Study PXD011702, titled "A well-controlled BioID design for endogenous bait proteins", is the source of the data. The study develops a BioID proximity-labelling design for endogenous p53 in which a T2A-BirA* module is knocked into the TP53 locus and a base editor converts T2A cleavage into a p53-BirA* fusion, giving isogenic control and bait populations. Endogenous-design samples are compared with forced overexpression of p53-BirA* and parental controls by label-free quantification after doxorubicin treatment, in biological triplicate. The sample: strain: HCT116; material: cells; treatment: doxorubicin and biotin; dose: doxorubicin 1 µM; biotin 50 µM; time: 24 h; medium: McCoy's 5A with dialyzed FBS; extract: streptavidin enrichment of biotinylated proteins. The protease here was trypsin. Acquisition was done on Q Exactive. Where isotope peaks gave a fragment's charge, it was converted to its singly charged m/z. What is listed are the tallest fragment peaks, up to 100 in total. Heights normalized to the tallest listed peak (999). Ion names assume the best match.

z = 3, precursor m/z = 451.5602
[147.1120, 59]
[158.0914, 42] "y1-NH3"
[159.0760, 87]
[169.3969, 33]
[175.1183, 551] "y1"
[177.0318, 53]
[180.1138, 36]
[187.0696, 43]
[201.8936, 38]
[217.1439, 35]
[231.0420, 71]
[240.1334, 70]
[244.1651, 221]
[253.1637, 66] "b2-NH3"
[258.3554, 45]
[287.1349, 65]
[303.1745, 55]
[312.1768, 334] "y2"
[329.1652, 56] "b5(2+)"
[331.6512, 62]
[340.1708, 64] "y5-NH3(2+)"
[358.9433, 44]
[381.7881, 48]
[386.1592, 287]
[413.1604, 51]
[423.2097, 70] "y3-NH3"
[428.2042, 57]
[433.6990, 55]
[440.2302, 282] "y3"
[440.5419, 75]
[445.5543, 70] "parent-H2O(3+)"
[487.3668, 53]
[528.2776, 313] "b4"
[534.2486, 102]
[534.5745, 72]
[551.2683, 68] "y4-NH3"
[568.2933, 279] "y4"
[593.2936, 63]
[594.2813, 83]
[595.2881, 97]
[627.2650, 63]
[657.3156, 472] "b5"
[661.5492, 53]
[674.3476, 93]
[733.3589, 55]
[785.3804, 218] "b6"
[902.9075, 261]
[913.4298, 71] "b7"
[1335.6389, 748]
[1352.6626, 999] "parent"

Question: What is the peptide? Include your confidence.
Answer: LREEEQQQHR [0.99]

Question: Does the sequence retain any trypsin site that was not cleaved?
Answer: Cleavage was missed after R2, for a total of 1.